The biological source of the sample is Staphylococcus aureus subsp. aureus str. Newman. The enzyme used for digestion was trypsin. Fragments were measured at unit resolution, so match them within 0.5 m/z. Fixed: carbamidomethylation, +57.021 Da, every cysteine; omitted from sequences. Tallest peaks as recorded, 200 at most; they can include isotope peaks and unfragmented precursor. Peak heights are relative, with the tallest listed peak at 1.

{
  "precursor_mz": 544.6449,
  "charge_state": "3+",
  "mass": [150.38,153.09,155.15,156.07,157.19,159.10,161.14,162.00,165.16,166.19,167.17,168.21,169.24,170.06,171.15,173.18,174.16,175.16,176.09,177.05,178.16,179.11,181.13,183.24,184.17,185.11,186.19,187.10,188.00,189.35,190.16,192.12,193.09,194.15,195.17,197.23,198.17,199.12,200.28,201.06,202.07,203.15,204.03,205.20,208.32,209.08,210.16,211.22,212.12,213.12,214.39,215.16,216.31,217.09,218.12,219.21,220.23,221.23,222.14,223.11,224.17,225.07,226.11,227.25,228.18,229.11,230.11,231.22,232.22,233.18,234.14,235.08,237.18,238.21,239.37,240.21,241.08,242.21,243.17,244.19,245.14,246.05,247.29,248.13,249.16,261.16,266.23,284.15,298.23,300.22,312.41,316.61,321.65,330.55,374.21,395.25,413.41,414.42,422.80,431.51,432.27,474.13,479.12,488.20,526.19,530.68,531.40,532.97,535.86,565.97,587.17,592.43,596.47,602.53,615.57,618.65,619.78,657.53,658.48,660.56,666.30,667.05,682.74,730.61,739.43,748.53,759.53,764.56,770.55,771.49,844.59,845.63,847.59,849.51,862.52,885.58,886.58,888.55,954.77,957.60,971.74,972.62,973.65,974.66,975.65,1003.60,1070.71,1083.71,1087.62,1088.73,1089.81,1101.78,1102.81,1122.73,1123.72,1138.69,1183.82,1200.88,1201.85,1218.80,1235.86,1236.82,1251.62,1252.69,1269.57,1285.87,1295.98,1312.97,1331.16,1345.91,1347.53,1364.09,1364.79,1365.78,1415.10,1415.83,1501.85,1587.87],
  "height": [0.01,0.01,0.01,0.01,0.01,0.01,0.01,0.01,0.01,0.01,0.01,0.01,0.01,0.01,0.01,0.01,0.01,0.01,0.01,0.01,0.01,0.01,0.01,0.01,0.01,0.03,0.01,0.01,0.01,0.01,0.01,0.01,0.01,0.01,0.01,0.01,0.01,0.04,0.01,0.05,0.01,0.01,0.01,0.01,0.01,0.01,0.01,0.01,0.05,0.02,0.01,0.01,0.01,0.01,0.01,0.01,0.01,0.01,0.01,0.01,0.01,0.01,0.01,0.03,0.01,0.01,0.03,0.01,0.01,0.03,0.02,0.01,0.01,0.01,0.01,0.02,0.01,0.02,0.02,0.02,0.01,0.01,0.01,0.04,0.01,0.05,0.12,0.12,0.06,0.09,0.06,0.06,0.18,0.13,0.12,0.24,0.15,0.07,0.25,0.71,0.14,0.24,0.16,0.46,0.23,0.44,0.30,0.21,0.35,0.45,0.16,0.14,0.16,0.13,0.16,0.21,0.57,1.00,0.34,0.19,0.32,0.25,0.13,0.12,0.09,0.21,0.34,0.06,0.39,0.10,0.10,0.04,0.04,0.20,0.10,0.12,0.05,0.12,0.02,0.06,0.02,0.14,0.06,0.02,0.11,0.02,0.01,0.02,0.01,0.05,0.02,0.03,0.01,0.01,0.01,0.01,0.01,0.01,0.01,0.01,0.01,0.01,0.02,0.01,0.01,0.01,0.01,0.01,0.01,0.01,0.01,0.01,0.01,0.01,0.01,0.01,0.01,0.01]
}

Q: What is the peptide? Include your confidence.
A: R[Label:13C(6)15N(4)]LDK[Label:13C(6)15N(2)]ESDIIIFEK[Label:13C(6)15N(2)]
Probability: 99%

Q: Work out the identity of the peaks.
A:
266.23 → b4^2 or y2-18
284.15 → y2
374.21 → b6^2
395.25 → b3
413.41 → y10^3 or y3-18
422.80 → b7-18^2
431.51 → y3
488.20 → b8^2
531.40 → b4
535.86 → b9-18^2
592.43 → b10-18^2
619.78 → y10^2
657.53 → y5
658.48 → y5 13C
660.56 → b5
739.43 → b12^2
770.55 → y6
771.49 → y6 13C
844.59 → b7-18
845.63 → b7-18 13C
862.52 → b7
885.58 → y7
886.58 → y7 13C
957.60 → b8-18
972.62 → y8
973.65 → y8 13C
975.65 → b8
1088.73 → b9
1089.81 → b9 13C
1101.78 → y9
1102.81 → y9 13C

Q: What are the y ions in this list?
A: y2, y3, y5, y6, y7, y8, y9 and y10.

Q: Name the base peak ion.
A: For m/z 657.53, the assignment is y5: the last 5 residues (IIFEK), charge 1+.

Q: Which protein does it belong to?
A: Coenzyme A disulfide reductase (cdr, A6QFI1), residues 22 to 34.

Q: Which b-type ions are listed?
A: b3, b4, b5, b6, b7, b8, b9 and b12.